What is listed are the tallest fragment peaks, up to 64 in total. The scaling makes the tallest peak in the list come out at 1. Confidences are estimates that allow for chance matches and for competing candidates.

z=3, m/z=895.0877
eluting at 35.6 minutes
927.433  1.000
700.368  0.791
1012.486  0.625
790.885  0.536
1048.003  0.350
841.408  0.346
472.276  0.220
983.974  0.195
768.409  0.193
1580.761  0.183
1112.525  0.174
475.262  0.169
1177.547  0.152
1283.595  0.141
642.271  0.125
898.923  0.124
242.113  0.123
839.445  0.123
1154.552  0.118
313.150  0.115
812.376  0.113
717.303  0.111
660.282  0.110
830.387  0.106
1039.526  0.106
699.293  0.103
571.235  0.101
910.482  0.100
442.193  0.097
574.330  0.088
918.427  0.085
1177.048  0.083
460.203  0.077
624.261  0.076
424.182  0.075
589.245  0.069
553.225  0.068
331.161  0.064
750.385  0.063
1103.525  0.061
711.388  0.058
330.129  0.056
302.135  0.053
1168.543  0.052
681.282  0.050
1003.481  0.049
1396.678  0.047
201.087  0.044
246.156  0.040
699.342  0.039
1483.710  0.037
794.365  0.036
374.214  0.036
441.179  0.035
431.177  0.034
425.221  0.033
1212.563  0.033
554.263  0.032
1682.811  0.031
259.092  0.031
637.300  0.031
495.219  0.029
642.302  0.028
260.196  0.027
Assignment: GTTAEEAGIGDTPSLEDEAAGHVTQAR (very strong)
Elemental formula: C109H175N33O46 | Intensity explained: 81% | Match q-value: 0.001 | Observed mass: 2682.241 Da
Interpreted peaks: 927.433 y18(2+) | 1012.486 y20(2+) | 790.885 y15(2+) | 1048.003 y21(2+) | 841.408 y16(2+) | 983.974 y19(2+) | 768.409 y7 | 1580.761 y15 | 1112.525 y22(2+) | 475.262 y4 | 1177.547 y23(2+)+i | 1283.595 y12 | 642.271 b7-H2O | 898.923 y17(2+) | 242.113 b3-H2O | 839.445 y8 | 1154.552 y11 | 313.150 b4-H2O | 812.376 b9-H2O | 717.303 b8 | 660.282 b7 | 830.387 b9 | 1039.526 y10 | 699.293 b8-H2O | 571.235 b6-H2O | 910.482 y9 | 442.193 b5-H2O | 574.330 y5 | 918.427 y18-H2O(2+) | 1177.048 y23(2+) | 460.203 b5 | 589.245 b6 | 331.161 b4 | 1103.525 y22-H2O(2+) | 711.388 y6 | 330.129 int(AEE) | 302.135 int(TAE) | 1168.543 y23-NH3(2+) | 1003.481 y20-H2O(2+) | 1396.678 y13 | 201.087 int(AE) | 246.156 y2 | 1483.710 y14 | 374.214 y3 | 431.177 int(TAEE) | 1212.563 y24(2+) | 259.092 int(EE) | 642.302 y12(2+)

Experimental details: The sample was sourced from Homo sapiens. Sample details: material: recombinant tau protein; treatment: GSK3β in vitro phosphorylation; tau isoform: 2N4R. Digestion was done with trypsin. MS2 spectra: HCD, acquired on Orbitrap Exploris 480.